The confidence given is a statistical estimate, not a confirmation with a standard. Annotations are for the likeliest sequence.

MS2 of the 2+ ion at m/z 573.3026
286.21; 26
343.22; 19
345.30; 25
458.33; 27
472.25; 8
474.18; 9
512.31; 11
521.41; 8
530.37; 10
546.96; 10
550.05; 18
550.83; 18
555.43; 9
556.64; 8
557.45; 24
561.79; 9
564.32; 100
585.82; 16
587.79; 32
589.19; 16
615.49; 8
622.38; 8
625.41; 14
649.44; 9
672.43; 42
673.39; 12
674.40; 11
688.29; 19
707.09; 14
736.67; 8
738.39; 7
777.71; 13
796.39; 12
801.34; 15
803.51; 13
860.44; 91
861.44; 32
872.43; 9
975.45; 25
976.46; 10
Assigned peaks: 286.21 (b2), 343.22 (b3), 345.30 (y3), 458.33 (y4), 474.18 (b4), 557.45 (y5), 564.32 (parent-H2O^2), 589.19 (b5), 672.43 (y6), 673.39 (y6 isotope), 688.29 (b6), 801.34 (b7), 803.51 (y7), 860.44 (y8), 861.44 (y8 isotope), 872.43 (b8), 975.45 (y9), 976.46 (y9 isotope)
Candidate sequences:
1. (+57.02)-IDGMDVLAVR: strong
Modifications: carbamidomethylation on the N-terminus; Monoisotopic mass: 1144.5910 Da; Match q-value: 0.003; Residues the ladder does not order: V9-R10

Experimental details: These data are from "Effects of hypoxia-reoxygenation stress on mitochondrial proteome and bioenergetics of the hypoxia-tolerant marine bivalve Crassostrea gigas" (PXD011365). Taxonomy: Magallana gigas. The sample: material: gill mitochondria; extract: phosphoprotein-enriched mitochondrial proteins. Enzymatic digestion was performed using trypsin. Fragmented by CID. Fragments were measured at unit resolution, so match them within 0.5 m/z.